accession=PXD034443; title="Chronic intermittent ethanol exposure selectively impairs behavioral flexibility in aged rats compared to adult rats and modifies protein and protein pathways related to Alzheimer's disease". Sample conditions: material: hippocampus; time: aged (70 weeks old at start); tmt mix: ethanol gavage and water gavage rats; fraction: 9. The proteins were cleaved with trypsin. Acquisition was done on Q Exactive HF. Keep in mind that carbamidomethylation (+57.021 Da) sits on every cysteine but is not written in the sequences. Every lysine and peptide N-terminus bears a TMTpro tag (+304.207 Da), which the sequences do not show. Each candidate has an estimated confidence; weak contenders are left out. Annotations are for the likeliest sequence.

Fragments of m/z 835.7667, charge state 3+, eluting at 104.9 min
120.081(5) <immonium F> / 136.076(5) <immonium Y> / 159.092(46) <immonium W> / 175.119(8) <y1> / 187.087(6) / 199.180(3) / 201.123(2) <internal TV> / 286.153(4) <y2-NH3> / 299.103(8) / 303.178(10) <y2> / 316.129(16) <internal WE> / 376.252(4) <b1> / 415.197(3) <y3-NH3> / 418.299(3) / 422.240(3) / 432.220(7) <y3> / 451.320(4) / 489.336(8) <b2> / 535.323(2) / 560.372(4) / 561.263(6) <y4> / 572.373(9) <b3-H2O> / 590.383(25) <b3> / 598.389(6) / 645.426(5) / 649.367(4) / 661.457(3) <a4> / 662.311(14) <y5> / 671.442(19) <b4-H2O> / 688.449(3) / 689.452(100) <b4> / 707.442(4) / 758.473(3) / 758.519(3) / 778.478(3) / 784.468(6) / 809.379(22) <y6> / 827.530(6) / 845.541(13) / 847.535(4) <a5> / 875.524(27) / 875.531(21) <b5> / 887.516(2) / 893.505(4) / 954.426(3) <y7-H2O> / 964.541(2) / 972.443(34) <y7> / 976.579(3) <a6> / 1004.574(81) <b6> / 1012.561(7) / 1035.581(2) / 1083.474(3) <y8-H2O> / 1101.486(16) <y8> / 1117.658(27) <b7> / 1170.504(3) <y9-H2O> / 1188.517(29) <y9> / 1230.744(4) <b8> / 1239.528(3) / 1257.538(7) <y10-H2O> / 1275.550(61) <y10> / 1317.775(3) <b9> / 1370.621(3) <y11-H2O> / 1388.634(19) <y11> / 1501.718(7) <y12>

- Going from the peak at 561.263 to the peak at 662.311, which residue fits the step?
  The gap comes to 101.048. The residue that fits is threonine (T), residue mass 101.048.

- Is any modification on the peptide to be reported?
  Nope.

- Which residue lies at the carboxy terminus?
  Arginine, i.e. R.

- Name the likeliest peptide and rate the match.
  ALTVWELISSEYFTEEQR
Match probability: 99%

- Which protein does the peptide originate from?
  Plectin (Plec, P30427), residues 3390 to 3407; it is shared, with other genes numbering 1.